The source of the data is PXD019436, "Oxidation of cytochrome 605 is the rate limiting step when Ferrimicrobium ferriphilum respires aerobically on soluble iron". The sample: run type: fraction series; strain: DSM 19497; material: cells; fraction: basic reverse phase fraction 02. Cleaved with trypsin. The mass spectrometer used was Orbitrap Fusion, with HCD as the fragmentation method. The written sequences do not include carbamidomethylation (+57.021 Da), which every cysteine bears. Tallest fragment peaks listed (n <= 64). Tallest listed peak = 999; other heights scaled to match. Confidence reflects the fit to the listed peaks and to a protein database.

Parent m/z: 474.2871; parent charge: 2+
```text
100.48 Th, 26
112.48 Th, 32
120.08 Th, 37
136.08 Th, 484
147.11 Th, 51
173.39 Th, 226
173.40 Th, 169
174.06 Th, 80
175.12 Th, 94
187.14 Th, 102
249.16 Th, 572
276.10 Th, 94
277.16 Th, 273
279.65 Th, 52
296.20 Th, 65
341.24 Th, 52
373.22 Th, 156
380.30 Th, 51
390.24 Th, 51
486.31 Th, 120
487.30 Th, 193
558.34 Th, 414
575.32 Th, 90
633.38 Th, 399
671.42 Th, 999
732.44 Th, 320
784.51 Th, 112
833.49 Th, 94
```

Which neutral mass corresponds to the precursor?
Result 946.560 Da; calc: (m/z − 1.00728) × 2.

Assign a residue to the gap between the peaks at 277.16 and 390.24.
For a gap of 113.08, the match is leucine or isoleucine (L/I), with residue mass 113.08.

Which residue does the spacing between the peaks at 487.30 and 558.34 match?
The observed gap, 71.04, agrees with the residue mass of alanine (A), 71.04.

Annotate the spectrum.
m/z 175.12: y1 +R
m/z 487.30: y4 +QLA
m/z 558.34: y5 +A
m/z 671.42: y6 +L
m/z 784.51: y7 +L
m/z 277.16: b2 +YL
m/z 390.24: b3 +L
m/z 249.16: a2
m/z 136.08: imm(Y)

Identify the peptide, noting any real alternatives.
YLLAQLAR (secure, 99%)

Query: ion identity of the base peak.
The ion observed at m/z 671.42 is y6. It represents the last 6 residues (LAQLAR), charge 1+.